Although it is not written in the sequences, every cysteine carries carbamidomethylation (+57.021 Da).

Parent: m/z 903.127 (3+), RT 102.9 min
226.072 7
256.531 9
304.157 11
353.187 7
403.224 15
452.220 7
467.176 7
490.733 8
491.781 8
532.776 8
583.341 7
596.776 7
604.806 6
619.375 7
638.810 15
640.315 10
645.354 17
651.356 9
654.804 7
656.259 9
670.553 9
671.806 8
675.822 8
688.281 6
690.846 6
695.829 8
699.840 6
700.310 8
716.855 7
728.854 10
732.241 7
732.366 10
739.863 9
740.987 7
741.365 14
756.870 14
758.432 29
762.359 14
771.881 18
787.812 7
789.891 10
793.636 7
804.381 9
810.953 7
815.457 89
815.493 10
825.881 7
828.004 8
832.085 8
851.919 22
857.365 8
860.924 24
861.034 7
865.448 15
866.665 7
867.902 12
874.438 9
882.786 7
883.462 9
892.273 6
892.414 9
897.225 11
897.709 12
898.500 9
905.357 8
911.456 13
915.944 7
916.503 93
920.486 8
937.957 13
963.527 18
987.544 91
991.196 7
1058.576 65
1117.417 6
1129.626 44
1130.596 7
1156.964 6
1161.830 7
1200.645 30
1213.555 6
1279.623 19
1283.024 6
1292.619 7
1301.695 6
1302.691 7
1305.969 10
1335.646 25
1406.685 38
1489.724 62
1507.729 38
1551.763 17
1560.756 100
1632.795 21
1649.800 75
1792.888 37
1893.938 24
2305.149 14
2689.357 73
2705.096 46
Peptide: CIAITCLILAAKSNEEDDMILSVK (90%)
Modifications: only the fixed ones
Elemental formula: C115H199N29O39S3
Intensity explained: 27%
Cleavages seen: 6 of 23
Peaks accounted for: 403.22 = y7^2+; 920.49 = y8; 1292.62 = y11; 1507.73 = y13; 789.89 = y14^2+; 1649.80 = y15; 1058.58 = b9; 1129.63 = b10; 1200.65 = b11; 452.22 = y8-NH3^2+; 1489.72 = y13-H2O; 1560.76 = y14-H2O; 1632.80 = y15-NH3

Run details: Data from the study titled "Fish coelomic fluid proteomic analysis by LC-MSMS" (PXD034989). Peptides were produced with trypsin as the protease. Spectrometer: timsTOF Pro.